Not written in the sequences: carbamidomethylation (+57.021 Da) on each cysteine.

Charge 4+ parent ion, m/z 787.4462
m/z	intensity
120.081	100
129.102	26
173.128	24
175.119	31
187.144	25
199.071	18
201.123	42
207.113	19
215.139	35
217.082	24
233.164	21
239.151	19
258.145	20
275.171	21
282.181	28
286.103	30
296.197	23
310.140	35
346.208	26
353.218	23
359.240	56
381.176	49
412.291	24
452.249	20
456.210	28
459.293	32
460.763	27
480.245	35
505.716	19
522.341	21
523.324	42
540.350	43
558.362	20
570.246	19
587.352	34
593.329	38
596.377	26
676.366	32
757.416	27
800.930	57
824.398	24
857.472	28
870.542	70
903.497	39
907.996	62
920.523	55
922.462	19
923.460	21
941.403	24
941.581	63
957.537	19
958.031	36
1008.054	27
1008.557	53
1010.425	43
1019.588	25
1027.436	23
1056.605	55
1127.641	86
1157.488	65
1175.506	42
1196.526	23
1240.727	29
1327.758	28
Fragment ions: y(2)+ (275.17); y(3)+ (346.21); y(4)+ (459.29); y(5)+ (558.36); y(8)+ (870.54); y(9)+ (941.58); y(10)+ (1056.61); y(11)+ (1127.64); y(12)+ (1240.73); y(13)+ (1327.76); y(15)++ (757.42); y(16)++ (800.93); y(17)++ (857.47); y(18)++ (908.00); y(19)++ (957.54); y(20)++ (1008.05); b(5)+ (540.35); b(9)+ (920.52); b(9)++ (460.76); b(10)+ (1019.59); y(1)-H2O+ (129.10); y(2)-NH3+ (258.15); b(2)-H2O+ (239.15); b(2)-H2O++ (120.08); b(5)-H2O+ (522.34); b(5)-NH3+ (523.32); b(9)-NH3+ (903.50); b(9)-NH3++ (452.25); TV-CO internal (173.13); LT-CO internal (187.14); TV internal (201.12); LT internal (215.14); ALP internal (282.18); PPD internal (310.14); PPDA internal (381.18); KVAL internal (412.29); PPDAV internal (480.25); PPDAVL internal (593.33); PSKVLA internal (596.38); y(19)++ M+1 (958.03); y(20)++ M+1 (1008.56)
Best match: QKVALPPDAVLTVTLSDASLADAPSKVLAQK
Match probability: 99%
Not ruled out: none found
PTMs: none
Error: -1.3 ppm
Intensity explained: 70%
Bonds covered: 19 of 30
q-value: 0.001
Protein match: Uncharacterized lipoprotein YbaY (ybaY, P77717)
Location: 58-88
Organism: Escherichia coli
Order taken from the database: Q1-L5, P6-A9, D17-A18, P24-K26, Q30-K31

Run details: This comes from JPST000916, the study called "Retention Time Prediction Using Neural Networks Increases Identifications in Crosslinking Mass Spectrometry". Sample: Escherichia coli. Sample details: material: Fanconi anaemia monoubiquitin ligase complex; extract: SCX fractionation; fraction: SCX 16. The proteins underwent trypsin digestion. Instrument = Q Exactive.